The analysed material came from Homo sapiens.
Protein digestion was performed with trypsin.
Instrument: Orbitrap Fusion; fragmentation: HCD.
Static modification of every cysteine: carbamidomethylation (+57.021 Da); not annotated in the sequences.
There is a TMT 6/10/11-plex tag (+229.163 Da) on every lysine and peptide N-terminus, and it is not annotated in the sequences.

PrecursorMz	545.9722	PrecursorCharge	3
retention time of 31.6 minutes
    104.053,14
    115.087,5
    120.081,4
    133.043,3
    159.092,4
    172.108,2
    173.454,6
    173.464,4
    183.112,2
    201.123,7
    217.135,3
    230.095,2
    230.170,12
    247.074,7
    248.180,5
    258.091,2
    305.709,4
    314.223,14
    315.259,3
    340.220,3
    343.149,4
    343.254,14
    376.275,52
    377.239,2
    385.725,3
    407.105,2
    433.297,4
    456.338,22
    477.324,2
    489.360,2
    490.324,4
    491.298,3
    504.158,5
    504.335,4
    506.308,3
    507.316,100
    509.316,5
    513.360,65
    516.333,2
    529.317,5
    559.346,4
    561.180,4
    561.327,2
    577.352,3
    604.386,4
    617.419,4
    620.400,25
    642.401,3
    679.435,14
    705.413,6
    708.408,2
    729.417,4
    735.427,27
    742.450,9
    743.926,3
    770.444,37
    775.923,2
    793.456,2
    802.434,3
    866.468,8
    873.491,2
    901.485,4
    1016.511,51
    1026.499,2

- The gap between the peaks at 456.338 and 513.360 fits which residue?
  The residue mass of glycine (G) is 57.021, which matches the gap of 57.022.

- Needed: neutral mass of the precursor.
  A neutral mass of 1634.895 Da follows from (m/z − 1.00728) × 3.

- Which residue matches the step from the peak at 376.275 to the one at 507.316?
  The match is methionine (M): gap 131.041, residue mass 131.040.

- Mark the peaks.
  376.275,y(1)
507.316,y(2)
620.400,y(3)
735.427,y(4)
866.468,y(5)
1026.499,y(6)
343.254,b(1)
456.338,b(2)
513.360,b(3)
770.444,b(5)
901.485,b(6)
1016.511,b(7)
315.259,a(1)
742.450,a(5)
873.491,a(6)
230.095,internal PC-CO
247.074,internal MD
258.091,internal PC
407.105,internal CMD
504.158,internal PCMD
104.053,imm(M)
133.043,imm(C(cam))
230.170,tag ion

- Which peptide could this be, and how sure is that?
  {"LLGPCMDIMK": "99%"}

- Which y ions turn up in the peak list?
  y1, y2, y3, y4, y5 and y6.